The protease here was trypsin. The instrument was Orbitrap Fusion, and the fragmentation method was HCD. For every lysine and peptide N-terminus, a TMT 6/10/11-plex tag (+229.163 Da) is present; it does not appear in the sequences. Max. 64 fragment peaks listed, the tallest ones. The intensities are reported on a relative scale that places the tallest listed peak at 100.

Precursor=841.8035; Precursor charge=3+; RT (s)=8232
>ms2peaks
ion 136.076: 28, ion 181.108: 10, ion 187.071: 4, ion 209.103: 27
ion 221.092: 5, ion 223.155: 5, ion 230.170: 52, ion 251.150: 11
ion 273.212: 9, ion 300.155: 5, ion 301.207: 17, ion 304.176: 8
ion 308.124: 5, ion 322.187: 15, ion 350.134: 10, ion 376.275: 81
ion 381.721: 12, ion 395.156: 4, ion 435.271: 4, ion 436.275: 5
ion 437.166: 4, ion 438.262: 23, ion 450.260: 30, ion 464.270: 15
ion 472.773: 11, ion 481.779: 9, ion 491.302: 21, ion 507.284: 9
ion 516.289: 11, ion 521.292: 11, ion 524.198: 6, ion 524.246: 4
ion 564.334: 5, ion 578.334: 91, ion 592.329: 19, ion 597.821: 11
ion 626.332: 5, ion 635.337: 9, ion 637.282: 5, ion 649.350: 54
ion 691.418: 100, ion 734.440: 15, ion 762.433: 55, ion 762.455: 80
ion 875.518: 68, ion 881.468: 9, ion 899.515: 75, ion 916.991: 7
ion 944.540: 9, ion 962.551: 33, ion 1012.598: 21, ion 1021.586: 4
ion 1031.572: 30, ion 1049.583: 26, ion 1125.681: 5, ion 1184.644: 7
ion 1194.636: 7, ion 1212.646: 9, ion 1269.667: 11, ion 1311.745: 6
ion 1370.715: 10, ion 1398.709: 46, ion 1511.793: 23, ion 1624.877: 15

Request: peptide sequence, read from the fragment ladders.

In neutral form, the 3+ precursor at m/z 841.8035 has a mass of 2522.389 Da.

y-ion series, C-terminus onward, starting at 19.018 (water plus a proton):
y1 376.275: +357.257 = K(+229.16)
y2 491.302: +115.027 = D
y3 578.334: +87.032 = S
y4 691.418: +113.084 = L/I
y5 762.455: +71.037 = A
y6 899.515: +137.060 = H
y7 1012.598: +113.083 = L/I
y8 1125.681: +113.083 = L/I
y 1311.745: +186.064 = a gap (could be W, or A + D, or E + G, in either order)
Last y ion to MH+: 1211.65 = an unassigned stretch

Stepping through the b ions from the N-terminus, beginning from a proton (1.007):
b1 301.207: +300.200 = A with the terminal +229.16
b2 464.270: +163.063 = Y
b3 521.292: +57.022 = G
b4 592.329: +71.037 = A
b5 649.350: +57.021 = G
b6 762.433: +113.083 = L/I
b7 875.518: +113.085 = L/I
b8 962.551: +87.033 = S
b9 1049.583: +87.032 = S
b10 1212.646: +163.063 = Y
b11 1269.667: +57.021 = G
b12 1398.709: +129.042 = E
b13 1511.793: +113.084 = L/I
b14 1624.877: +113.084 = L/I

AYGAGLLSSYGELLHAISDK, calculated mass 2522.379 Da, is the peptide that was matched. Telling L from I takes more than these masses.

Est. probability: 99%
Interpreted peaks: y4 691.418, y3 578.334, y1 376.275, y5 762.455, y6 899.515, b7 875.518, b6 762.433, b5 649.350, tag ion 230.170, b12 1398.709, b8 962.551, b9-H2O 1031.572, y6++ 450.260, imm Y 136.076, internal HA 209.103, b9 1049.583, b13 1511.793, y7 1012.598, y2 491.302, b4 592.329, b1 301.207, a6 734.440, internal LHA 322.187, b14 1624.877, b2 464.270, internal LH 251.150, b11 1269.667, b3 521.292, internal YGE 350.134, a12 1370.715, internal HA-CO 181.108, b15++ 881.468, b10 1212.646, a1 273.212, b8-H2O 944.540, b10-H2O 1194.636, a10 1184.644, b16++ 916.991, y10 1311.745, y8 1125.681, internal GEL 300.155, internal YG 221.092, a4 564.334, internal LH-CO 223.155, a2 436.275, internal SYG 308.124, internal GE 187.071, internal SSYG 395.156, internal SYGE 437.166, a9 1021.586, internal LLHA 435.271